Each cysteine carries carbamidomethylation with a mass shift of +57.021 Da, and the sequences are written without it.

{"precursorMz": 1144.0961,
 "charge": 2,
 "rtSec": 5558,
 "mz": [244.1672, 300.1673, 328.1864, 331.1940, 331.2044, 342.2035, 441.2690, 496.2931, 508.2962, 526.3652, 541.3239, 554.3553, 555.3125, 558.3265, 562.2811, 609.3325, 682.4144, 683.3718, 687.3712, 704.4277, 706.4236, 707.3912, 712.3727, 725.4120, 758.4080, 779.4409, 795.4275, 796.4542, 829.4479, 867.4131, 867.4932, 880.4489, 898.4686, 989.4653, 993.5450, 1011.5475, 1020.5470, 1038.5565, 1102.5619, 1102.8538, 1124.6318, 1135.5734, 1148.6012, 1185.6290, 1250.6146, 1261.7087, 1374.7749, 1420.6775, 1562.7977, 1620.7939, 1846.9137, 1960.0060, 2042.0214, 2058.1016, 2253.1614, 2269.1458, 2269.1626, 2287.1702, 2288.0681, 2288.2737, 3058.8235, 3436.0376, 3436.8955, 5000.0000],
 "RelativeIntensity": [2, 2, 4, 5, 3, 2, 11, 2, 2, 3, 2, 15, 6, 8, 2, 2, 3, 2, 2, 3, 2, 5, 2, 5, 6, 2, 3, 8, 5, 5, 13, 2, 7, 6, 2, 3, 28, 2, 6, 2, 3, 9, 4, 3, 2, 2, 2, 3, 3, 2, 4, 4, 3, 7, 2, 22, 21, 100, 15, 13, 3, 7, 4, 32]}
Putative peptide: LDVLINGAAGNFLCAAENLSPK
ID confidence: 99%
Modified residues: only the fixed ones | Formula: C100H163N27O32S | Precursor mass error: +4.3 ppm | Matched intensity: 56% | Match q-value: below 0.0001
Explained peaks:
y2: 244.1672
y3: 331.1940
y5: 558.3265
y6: 687.3712
y7: 758.4080
y8: 829.4479
y9: 989.4653
y10: 1102.5619
y13: 1420.6775
y17^2: 867.4131
y18: 1846.9137
y19: 1960.0060
b3: 328.1864
b4: 441.2690
b5: 554.3553
b7: 725.4120
b8: 796.4542
b9: 867.4932
b11: 1038.5565
b12: 1185.6290
y20-NH3: 2042.0214
b8-NH3: 779.4409
b11-H2O: 1020.5470
prec-NH3^2: 1135.5734
prec: 2287.1702

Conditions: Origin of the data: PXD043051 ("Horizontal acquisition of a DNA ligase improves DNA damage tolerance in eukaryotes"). Origin (species): Adineta vaga. Recorded for this sample: material: whole animal soluble protein extract. Proteolytic enzyme: trypsin. Note that the instrument was timsTOF Pro.